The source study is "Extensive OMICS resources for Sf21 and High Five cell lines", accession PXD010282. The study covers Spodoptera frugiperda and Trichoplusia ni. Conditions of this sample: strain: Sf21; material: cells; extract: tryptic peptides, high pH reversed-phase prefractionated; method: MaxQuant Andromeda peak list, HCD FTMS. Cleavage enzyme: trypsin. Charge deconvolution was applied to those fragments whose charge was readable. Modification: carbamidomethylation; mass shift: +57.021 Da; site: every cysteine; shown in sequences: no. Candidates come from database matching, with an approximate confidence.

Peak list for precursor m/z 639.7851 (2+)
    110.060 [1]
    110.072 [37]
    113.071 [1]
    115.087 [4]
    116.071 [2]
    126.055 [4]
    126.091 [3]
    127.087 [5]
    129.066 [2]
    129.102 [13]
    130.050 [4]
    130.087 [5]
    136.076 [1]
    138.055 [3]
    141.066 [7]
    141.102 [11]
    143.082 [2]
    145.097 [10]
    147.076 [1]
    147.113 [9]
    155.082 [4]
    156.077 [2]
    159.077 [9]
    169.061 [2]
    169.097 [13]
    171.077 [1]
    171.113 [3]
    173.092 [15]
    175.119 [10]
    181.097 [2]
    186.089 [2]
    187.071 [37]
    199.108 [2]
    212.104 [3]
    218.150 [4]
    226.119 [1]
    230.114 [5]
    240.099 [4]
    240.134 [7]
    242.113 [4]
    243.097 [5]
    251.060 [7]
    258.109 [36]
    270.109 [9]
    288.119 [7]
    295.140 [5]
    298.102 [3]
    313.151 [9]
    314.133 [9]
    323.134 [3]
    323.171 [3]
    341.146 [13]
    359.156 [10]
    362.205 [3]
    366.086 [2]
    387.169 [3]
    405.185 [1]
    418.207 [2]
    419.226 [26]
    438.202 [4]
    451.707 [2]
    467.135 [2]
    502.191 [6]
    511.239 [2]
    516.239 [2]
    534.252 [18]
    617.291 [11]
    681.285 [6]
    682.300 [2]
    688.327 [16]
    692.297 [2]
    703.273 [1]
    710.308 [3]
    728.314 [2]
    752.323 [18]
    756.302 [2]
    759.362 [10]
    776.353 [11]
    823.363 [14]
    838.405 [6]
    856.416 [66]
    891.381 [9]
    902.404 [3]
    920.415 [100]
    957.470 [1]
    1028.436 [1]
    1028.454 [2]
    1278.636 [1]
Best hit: ADATPAAM(+15.99)N(+0.98)GGSAK
Probability correct: 0.99
Mods: oxidation on M8 and deamidation on N9; Monoisotopic mass: 1277.5558 Da; Intensity explained: 74%; Backbone bonds with an ion: 11 of 13; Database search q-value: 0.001; Protein: Bifunctional glutamate/proline--tRNA ligase (LOC118275379, A0A9R0DQN4); Position in protein: 1084-1097; Order not shown by the fragments: A1-D2, G11-S12
Annotation:
- 115.087: AA-CO internal
- 129.102: y1-H2O
- 130.087: y1-NH3
- 141.102: PA-CO internal
- 143.082: AA internal
- 145.097: AT-CO internal
- 147.113: y1
- 155.082: AT-H2O internal
- 159.077: a2
- 169.061: b2-H2O
- 169.097: PA internal
- 171.113: TP-CO internal
- 173.092: AT internal
- 181.097: TP-H2O internal
- 187.071: b2
- 199.108: TP internal
- 218.150: y2
- 230.114: a3
- 240.099: b3-H2O
- 240.134: PAA internal
- 258.109: b3
- 270.109: DAT-H2O internal
- 288.119: DAT internal
- 341.146: y7²⁺
- 359.156: b4
- 362.205: y4
- 387.169: PAAM(+15.99) internal
- 419.226: y5
- 438.202: b5-H2O
- 451.707: y10-H2O²⁺
- 511.239: y11²⁺
- 516.239: y6-H2O
- 534.252: y6
- 617.291: y7-CH4SO
- 681.285: y7
- 688.327: y8-CH4SO
- 752.323: y8
- 759.362: y9-CH4SO
- 823.363: y9
- 856.416: y10-CH4SO
- 902.404: y10-H2O
- 920.415: y10
- 957.470: y11-CH4SO